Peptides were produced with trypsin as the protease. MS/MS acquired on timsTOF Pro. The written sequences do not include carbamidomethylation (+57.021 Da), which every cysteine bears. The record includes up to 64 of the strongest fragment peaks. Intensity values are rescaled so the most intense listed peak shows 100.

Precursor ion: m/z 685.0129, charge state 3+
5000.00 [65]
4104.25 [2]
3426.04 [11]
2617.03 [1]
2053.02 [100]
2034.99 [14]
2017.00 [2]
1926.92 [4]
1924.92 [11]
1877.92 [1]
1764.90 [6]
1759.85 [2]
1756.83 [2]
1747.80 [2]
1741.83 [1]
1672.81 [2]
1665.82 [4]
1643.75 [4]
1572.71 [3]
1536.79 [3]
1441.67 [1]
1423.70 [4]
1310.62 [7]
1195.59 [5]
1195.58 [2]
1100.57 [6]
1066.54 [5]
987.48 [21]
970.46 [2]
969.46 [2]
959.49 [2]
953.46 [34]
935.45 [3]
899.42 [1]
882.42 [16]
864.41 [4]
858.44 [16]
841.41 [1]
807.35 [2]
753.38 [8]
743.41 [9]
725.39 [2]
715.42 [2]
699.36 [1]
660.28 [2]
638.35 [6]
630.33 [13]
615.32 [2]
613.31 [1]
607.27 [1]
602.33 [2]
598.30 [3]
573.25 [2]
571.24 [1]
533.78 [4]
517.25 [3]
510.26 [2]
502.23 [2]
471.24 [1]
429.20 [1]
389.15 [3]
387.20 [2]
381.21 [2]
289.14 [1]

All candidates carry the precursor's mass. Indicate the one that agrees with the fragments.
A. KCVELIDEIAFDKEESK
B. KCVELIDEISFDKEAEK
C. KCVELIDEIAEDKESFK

The answer is C, KCVELIDEIAEDKESFK.

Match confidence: 99%
Ions assigned:
mz,ion
289.14,b2
381.21,y3
389.15,int(CVE)
471.24,int(ELID)
502.23,int(CVEL)
510.26,y4
517.25,b4
533.78,y9++
598.30,y10++
602.33,a5
613.31,b5-NH3
630.33,b5
638.35,y5
715.42,a6
743.41,b6
753.38,y6
841.41,b7-NH3
858.44,b7
864.41,y7-H2O
882.42,y7
935.45,y8-H2O
953.46,y8
959.49,a8
970.46,b8-NH3
987.48,b8
1066.54,y9
1100.57,b9
1195.58,y10
1310.62,y11
1423.70,y12
1536.79,y13
1665.82,y14
1672.81,b14
1741.83,b15-H2O
1759.85,b15
1764.90,y15
1924.92,y16
2053.02,parent